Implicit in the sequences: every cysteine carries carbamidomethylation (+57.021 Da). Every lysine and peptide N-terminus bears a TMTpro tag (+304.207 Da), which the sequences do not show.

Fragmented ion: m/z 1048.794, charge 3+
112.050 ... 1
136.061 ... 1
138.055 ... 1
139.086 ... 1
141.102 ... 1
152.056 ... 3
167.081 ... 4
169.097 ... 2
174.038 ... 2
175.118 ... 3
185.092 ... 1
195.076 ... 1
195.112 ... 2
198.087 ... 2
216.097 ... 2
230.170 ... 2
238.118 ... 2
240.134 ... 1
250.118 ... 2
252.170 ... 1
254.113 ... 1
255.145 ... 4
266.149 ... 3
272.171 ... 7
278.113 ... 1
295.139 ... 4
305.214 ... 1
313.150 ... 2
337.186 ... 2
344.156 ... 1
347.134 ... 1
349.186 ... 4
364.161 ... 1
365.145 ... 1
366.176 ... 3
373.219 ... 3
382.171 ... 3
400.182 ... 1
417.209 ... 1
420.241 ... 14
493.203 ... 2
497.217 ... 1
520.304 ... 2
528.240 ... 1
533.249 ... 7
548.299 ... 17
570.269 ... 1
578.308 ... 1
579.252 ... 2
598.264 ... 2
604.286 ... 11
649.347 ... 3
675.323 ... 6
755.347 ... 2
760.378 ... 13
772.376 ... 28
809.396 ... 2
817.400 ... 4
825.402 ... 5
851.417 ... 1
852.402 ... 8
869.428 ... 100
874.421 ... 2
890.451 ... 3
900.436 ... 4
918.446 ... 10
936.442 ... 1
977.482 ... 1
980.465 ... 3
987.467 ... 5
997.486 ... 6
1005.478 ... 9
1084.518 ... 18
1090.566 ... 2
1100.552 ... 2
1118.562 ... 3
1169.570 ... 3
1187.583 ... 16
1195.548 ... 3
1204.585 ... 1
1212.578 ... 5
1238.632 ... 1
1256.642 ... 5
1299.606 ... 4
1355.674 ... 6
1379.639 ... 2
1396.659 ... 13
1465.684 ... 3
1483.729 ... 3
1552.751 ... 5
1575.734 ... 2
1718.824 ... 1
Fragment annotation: y1 +R = 175.12, y2 +P = 272.17, y3 +T = 373.22, y4 +C = 533.25, y5 +A = 604.29, y6 +A = 675.32, y7 +P = 772.38, y8 +P = 869.43, y9 +Q = 997.49, y10 +S = 1084.52, y11 +Q = 1212.58, y12 +S = 1299.61, y13 +P = 1396.66, b1 +D = 420.24, b2 +Q = 548.30, b4 +PD = 760.38, b5 +G = 817.40, b6 +T = 918.45, b7 +S = 1005.48, b8 +L = 1118.56, y2-NH3 = 255.15, y7-NH3 = 755.35, y8-H2O = 851.42, y8-NH3 = 852.40, y9-NH3 = 980.47, y11-NH3 = 1195.55, y13-NH3 = 1379.64, y14-H3PO4 = 1465.68, b6-H2O = 900.44, b7-H2O = 987.47, b8-H2O = 1100.55, b9-H3PO4 = 1187.58, b11-H3PO4 = 1355.67, b12-H3PO4 = 1483.73, a2 = 520.30, a6 = 890.45, a7 = 977.48, a8 = 1090.57, internal PA-CO = 141.10, internal PS-H2O = 167.08, internal PA = 169.10, internal PS = 185.09, internal PP = 195.11, internal SQ-H2O = 198.09, internal SQ = 216.10, internal PAA = 240.13, internal PPA = 266.15, internal PSQ-H2O = 295.14, internal PSQ = 313.15, internal PPAA = 337.19, internal QSQ = 344.16, internal PSQS = 400.18, internal PPAAC = 497.22, internal PSQSQ = 528.24, internal PPAACT = 598.26, whole tag = 305.21
Proposed sequence: DQPDGTSLS(+79.97)PAQS(+79.97)PSQSQPPAACTPR
Probability correct: 0.99
Not ruled out: none close
Molecular formula: C117[13C]7H201N35[15N]2O52P2S | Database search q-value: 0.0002 | Measured neutral mass: 3143.360 Da | Order not shown by the fragments: P3-D4, S9-S13

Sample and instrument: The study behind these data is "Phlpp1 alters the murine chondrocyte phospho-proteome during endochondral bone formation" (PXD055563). Species of origin: Mus musculus. Sample conditions: material: chondrocytes; extract: phosphopeptide enriched (Fe-NTA); fraction: 01. Protease for the digest: trypsin. The mass spectrometer used for acquisition was Orbitrap Fusion Lumos.